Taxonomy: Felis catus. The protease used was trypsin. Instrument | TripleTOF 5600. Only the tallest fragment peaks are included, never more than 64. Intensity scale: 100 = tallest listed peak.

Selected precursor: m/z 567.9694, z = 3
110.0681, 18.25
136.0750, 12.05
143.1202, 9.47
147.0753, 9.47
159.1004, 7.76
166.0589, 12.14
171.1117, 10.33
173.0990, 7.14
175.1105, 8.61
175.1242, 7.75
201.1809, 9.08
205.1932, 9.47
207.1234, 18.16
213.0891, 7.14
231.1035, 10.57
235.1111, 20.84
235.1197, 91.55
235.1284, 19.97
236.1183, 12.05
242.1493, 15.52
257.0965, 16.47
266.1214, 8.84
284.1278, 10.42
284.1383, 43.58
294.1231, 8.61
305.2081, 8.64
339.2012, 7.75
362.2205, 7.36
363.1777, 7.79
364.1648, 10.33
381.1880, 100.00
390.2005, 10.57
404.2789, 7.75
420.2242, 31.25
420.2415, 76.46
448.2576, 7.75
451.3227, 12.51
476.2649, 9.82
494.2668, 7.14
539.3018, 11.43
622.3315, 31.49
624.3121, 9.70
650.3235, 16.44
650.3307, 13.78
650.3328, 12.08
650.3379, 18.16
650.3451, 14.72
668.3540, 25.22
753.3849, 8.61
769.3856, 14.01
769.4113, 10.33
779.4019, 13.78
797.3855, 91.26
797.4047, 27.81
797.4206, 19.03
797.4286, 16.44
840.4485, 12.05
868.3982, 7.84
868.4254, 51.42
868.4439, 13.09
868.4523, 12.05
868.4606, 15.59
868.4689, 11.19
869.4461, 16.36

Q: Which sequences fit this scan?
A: [+304.2054]-DFTEAVIGALPHQ (0.99)

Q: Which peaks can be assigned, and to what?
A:
147.0753,y1
242.1493,internal IGA
284.1383,y2
339.2012,internal GALP
363.1777,y3-H2O
364.1648,y3-NH3
381.1880,y3
420.2415,b1
476.2649,y4-H2O
494.2668,y4
622.3315,y6
650.3451,b3-H2O
668.3540,b3
769.4113,b12-H2O 2+
779.4019,b4-H2O
797.4047,b4
868.4439,b5